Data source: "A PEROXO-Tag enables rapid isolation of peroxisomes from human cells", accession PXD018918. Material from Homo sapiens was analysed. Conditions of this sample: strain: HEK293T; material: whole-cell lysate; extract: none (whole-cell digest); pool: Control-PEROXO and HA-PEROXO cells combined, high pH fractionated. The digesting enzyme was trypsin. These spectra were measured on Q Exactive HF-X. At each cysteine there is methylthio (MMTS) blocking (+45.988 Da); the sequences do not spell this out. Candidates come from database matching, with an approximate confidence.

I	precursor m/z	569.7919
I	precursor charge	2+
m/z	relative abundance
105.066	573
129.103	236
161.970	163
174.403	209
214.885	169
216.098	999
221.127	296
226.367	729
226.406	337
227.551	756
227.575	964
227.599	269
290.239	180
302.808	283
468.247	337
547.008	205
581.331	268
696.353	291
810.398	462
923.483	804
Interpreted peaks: 129.103 -> y1-H2O+; 216.098 -> b2+; 468.247 -> y4+; 581.331 -> y5+; 696.353 -> y6+; 810.398 -> y7+; 923.483 -> y8+
Candidate sequences:
1) SQLNDISSFK (0.99)
Molecular formula: C49H79N13O18; Monoisotopic mass: 1137.5666 Da; Share of listed intensity explained: 40%; Bond coverage: 5 of 9; Protein: DCN1-like protein 5 (DCUN1D5, Q9BTE7); Position in protein: 130-139; Species: Homo sapiens